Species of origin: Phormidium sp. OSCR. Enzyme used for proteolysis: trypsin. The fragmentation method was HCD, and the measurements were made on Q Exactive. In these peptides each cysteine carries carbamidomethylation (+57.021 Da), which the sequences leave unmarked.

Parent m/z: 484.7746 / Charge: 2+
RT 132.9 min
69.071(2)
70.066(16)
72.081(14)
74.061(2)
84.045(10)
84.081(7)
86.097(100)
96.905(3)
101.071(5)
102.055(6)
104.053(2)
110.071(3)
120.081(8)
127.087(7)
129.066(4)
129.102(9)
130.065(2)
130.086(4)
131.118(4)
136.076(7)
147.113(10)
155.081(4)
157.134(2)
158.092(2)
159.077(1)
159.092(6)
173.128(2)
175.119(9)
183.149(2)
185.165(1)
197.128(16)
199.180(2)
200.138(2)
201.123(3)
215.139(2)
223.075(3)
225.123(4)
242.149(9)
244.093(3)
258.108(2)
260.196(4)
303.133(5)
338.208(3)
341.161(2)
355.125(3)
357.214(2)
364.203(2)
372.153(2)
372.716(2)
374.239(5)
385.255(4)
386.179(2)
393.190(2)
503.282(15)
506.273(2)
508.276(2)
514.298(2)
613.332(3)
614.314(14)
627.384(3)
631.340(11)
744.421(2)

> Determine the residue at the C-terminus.
Lysine (K)

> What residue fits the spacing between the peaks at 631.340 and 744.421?
They sit 113.081 apart, and that matches leucine or isoleucine (L/I) (residue mass 113.084).

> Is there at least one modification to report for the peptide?
Yes, this peptide has cyclisation to pyroglutamate on the N-terminus.

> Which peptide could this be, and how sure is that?
[Gln->pyro-Glu]-QILQENLK
Probability correct: 98%

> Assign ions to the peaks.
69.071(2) [?]
70.066(16) [?]
72.081(14) [?]
74.061(2) [?]
84.045(10) [a1]
84.081(7) [imm. K-NH3]
86.097(100) [imm. L/I]
96.905(3) [?]
101.071(5) [imm. Q]
102.055(6) [imm. E]
104.053(2) [?]
110.071(3) [?]
120.081(8) [?]
127.087(7) [?]
129.066(4) [?]
129.102(9) [y1-H2O]
130.065(2) [?]
130.086(4) [y1-NH3]
131.118(4) [?]
136.076(7) [?]
147.113(10) [y1]
155.081(4) [?]
157.134(2) [?]
158.092(2) [?]
159.077(1) [?]
159.092(6) [?]
173.128(2) [?]
175.119(9) [?]
183.149(2) [?]
185.165(1) [?]
197.128(16) [a2]
199.180(2) [?]
200.138(2) [?]
201.123(3) [?]
215.139(2) [?]
223.075(3) [?]
225.123(4) [b2]
242.149(9) [int LQ]
244.093(3) [int EN]
258.108(2) [int QE]
260.196(4) [y2]
303.133(5) [?]
338.208(3) [b3]
341.161(2) [?]
355.125(3) [?]
357.214(2) [y3-NH3]
364.203(2) [y6-NH3(2+)]
372.153(2) [int QEN]
372.716(2) [y6(2+)]
374.239(5) [y3]
385.255(4) [?]
386.179(2) [?]
393.190(2) [?]
503.282(15) [y4]
506.273(2) [?]
508.276(2) [?]
514.298(2) [?]
613.332(3) [y5-H2O]
614.314(14) [y5-NH3]
627.384(3) [?]
631.340(11) [y5]
744.421(2) [y6]

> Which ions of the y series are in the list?
y1, y2, y3, y4, y5 and y6.